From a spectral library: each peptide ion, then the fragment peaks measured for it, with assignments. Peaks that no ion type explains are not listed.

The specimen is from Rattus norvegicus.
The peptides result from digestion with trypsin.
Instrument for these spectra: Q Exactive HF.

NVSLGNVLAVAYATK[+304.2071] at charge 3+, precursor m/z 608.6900
136.0757   77 <immonium Y>;
143.1179   5 <internal LG-CO>;
145.0972   3 <internal AT-CO>;
171.1127   5 <internal LG>;
172.0717   4 <internal GN>;
173.0921   3 <internal AT>;
173.1285   5 <internal SL-CO>;
185.1283   3 <internal LA>;
186.1237   100 <a2>;
197.0919   3 <b2-NH3>;
201.1233   5 <internal SL>;
207.1127   20 <internal AY-CO>;
214.1186   38 <b2>;
235.1078   12 <internal AY>;
242.1499   4 <internal AVA>;
271.1402   6 <internal GNV>;
276.6873   4 <y2++>;
283.1401   15 <b3-H2O>;
284.1970   5 <internal VLA>;
285.1557   4 <internal LGN>;
301.1507   7 <b3>;
303.2015   6 <y3-H2O++>;
305.2145   7 <cleaved tag>;
372.1878   5 <internal SLGN>;
396.2241   3 <b4-H2O>;
443.2616   3 <a5>;
451.3199   68 <y1>;
453.2456   6 <b5-H2O>;
454.2290   7 <b5-NH3>;
471.2560   12 <b5>;
534.3573   4 <y2-H2O>;
552.3677   94 <y2>;
585.2995   7 <b6>;
605.3951   18 <y3-H2O>;
623.4047   65 <y3>;
666.3526   3 <b7-H2O>;
667.3403   9 <b7-NH3>;
684.3674   25 <b7>;
768.4586   14 <y4-H2O>;
780.4248   5 <b8-NH3>;
786.4679   43 <y4>;
797.4512   18 <b8>;
839.4943   16 <y5-H2O>;
850.4779   4 <b9-H2O>;
851.4618   16 <b9-NH3>;
857.5051   29 <y5>;
868.4885   19 <b9>;
938.5621   5 <y6-H2O>;
950.5326   3 <b10-NH3>;
956.5748   9 <y6>;
967.5588   4 <b10>;
1009.6016   5 <y7-H2O>;
1021.5705   3 <b11-NH3>;
1027.6119   9 <y7>;
1038.5944   4 <b11>;
1122.6875   3 <y8-H2O>;
1140.6985   3 <y8>
Confidence: 99%